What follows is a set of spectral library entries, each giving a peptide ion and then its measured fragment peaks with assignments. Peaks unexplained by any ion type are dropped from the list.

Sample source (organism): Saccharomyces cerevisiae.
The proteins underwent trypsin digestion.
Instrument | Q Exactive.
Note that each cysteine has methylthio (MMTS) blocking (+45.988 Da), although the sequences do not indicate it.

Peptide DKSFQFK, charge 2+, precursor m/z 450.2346
84.045 16 immonium Q-NH3
84.081 57 immonium K-NH3
88.040 9 a1
101.071 12 immonium Q
120.081 25 immonium F
129.102 100 y1-H2O
130.086 17 y1-NH3
147.112 27 y1
226.118 18 b2-H2O
227.101 3 b2-NH3
244.128 11 b2
277.154 4 y2-NH3
294.180 15 y2
392.721 6 y6^2+
404.228 2 y3-H2O
405.213 6 y3-NH3
569.308 9 y4
638.332 2 y5-H2O
656.338 36 y5
Conf.: 0.95